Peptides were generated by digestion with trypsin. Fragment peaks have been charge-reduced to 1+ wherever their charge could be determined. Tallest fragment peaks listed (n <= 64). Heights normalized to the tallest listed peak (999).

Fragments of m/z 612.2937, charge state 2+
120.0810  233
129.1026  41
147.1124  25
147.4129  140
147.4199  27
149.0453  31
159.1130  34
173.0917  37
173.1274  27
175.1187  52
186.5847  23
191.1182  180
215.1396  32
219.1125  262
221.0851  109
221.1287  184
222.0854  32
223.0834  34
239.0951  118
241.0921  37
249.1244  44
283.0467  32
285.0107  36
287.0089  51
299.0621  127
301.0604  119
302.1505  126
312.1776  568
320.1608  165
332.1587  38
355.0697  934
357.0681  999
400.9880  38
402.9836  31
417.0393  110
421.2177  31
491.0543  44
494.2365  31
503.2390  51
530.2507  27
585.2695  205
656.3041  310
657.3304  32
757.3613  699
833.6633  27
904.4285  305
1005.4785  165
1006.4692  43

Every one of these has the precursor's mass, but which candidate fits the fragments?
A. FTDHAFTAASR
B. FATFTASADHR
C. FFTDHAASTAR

B, i.e. FATFTASADHR. b and y ion matches: 2 for A, 10 for B and 1 for C.

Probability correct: 0.99
Marked peaks: y(1) 175.1187; y(2) 312.1776; y(5) 585.2695; y(6) 656.3041; y(7) 757.3613; y(8) 904.4285; y(9) 1005.4785; y(9) 2+ 503.2390; b(2) 219.1125; b(3) 320.1608; y(9)-H2O 2+ 494.2365; y(10)-NH3 2+ 530.2507; b(3)-H2O 302.1505; a(2) 191.1182; internal-AT 173.0917; internal-TF-CO 221.1287; internal-TF 249.1244; imm. F 120.0810